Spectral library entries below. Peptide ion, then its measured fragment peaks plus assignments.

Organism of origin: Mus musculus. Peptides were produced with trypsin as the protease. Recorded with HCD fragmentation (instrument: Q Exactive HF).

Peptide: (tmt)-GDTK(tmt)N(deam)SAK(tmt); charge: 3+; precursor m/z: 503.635
110.07 ... 23
120.08 ... 8
158.09 ... 7
173.15 ... 10
175.12 ... 22
176.16 ... 9
188.16 ... 11
227.10 ... 8
229.17 ... 7
230.17 ... 100 "tag ion"
248.18 ... 10
301.89 ... 49
305.88 ... 9
329.87 ... 22
376.28 ... 25 "y1"
386.26 ... 14
402.22 ... 28 "b2"
447.31 ... 11 "y2"
485.79 ... 10
488.28 ... 29 "b5^2"
494.30 ... 21
516.29 ... 11
534.34 ... 43 "y3"
554.34 ... 13 "y6^2"
576.32 ... 10
640.37 ... 13
645.33 ... 7
649.37 ... 7 "y4"
675.88 ... 19
676.38 ... 62
677.89 ... 39
742.38 ... 17
818.42 ... 10
821.43 ... 8
950.55 ... 8
1122.60 ... 7
1192.63 ... 7
1194.64 ... 27
1198.66 ... 17
1200.65 ... 9
Assignment confidence: near certain

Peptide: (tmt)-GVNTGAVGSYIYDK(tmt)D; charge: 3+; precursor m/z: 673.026
110.07 ... 14
136.08 ... 82 "immonium Y"
175.12 ... 12
226.12 ... 8
230.17 ... 100 "tag ion"
249.16 ... 9
292.17 ... 12
320.68 ... 11
329.69 ... 10
349.24 ... 10
376.28 ... 31
377.24 ... 13
386.26 ... 12 "b2"
463.31 ... 14
472.30 ... 8
478.29 ... 15
491.30 ... 40 "y2"
500.30 ... 14 "b3"
506.28 ... 51
549.32 ... 45
575.30 ... 18
606.33 ... 25 "y3"
609.33 ... 13
611.37 ... 13
630.40 ... 8
640.37 ... 42
641.28 ... 31
658.37 ... 44 "b5"
687.42 ... 9
701.41 ... 22 "a6"
705.43 ... 63
728.41 ... 11
729.41 ... 90 "b6"
769.39 ... 48 "y4"
774.46 ... 13
828.48 ... 13 "b7"
882.48 ... 15 "y5"
885.50 ... 9 "b8"
954.52 ... 24 "b9-18"
972.53 ... 12 "b9"
Assignment confidence: near certain

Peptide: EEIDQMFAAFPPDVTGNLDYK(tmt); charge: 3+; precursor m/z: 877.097
120.08 ... 63 "immonium F"
136.08 ... 11 "immonium Y"
175.12 ... 10
213.09 ... 40 "internal PD"
219.11 ... 11 "internal FA"
229.12 ... 9 "internal ID"
230.17 ... 54 "tag ion"
244.09 ... 23 "internal DQ"
259.09 ... 19 "b2"
284.12 ... 21
301.89 ... 9
310.14 ... 54 "internal PPD"
312.16 ... 15 "internal PDV"
329.24 ... 11
357.18 ... 11 "internal IDQ"
375.13 ... 9 "internal DQM"
376.28 ... 53 "y1"
381.21 ... 21
409.21 ... 21 "internal PPDV"
444.30 ... 8
447.31 ... 10
469.19 ... 8 "b4-18"
492.25 ... 9
510.26 ... 8 "internal PPDVT"
534.34 ... 18
539.34 ... 100 "y2"
654.37 ... 58 "y3"
672.41 ... 8
681.32 ... 8
724.39 ... 37 "y11^2"
728.29 ... 8 "b6-18"
767.45 ... 20 "y4"
787.44 ... 35
881.49 ... 10 "y5"
886.51 ... 12
909.43 ... 9
938.51 ... 27 "y6"
987.56 ... 13
1039.56 ... 27 "y7"
1350.71 ... 11 "y10"
Assignment confidence: near certain